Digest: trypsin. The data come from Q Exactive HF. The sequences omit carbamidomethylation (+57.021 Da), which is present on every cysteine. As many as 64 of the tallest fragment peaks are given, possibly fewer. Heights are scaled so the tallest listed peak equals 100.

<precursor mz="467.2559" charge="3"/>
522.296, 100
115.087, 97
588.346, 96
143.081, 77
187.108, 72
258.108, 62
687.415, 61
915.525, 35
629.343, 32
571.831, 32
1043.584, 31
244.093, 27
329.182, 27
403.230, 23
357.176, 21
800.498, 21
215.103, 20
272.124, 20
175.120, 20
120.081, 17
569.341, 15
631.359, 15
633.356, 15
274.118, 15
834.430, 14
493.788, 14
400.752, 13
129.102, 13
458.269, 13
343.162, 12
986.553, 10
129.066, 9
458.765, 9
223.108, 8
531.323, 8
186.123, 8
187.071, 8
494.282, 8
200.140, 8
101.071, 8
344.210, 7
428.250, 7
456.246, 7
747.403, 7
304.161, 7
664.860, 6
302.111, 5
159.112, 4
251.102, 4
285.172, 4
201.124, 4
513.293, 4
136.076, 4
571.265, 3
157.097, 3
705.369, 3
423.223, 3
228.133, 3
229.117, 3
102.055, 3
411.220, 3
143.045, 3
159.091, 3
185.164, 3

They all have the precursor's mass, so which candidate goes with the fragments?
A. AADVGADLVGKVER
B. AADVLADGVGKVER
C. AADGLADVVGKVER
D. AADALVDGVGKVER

A. How many b and y ions does each candidate match? 20 for A, 15 for B, 12 for C and 12 for D.

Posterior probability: 99%
Interpreted peaks: [(175.12, "y1"), (304.16, "y2"), (403.23, "y3"), (531.32, "y4"), (588.35, "y5"), (687.42, "y6"), (344.21, "y6^2"), (800.50, "y7"), (400.75, "y7^2"), (915.53, "y8"), (458.27, "y8^2"), (493.79, "y9^2"), (1043.58, "y10"), (522.30, "y10^2"), (571.83, "y11^2"), (629.34, "y12^2"), (664.86, "y13^2"), (143.08, "b2"), (258.11, "b3"), (357.18, "b4"), (513.29, "y10-H2O^2"), (115.09, "a2"), (329.18, "a4"), (101.07, "internal GA-CO"), (129.07, "internal GA"), (129.10, "internal VG-CO"), (157.10, "internal VG"), (186.12, "internal GK"), (187.07, "internal AD"), (187.11, "internal DV-CO"), (201.12, "internal DL-CO"), (215.10, "internal DV"), (228.13, "internal VGA"), (229.12, "internal DL"), (244.09, "internal GAD"), (272.12, "internal DVG"), (343.16, "internal ADVG"), (102.06, "Imm-E")]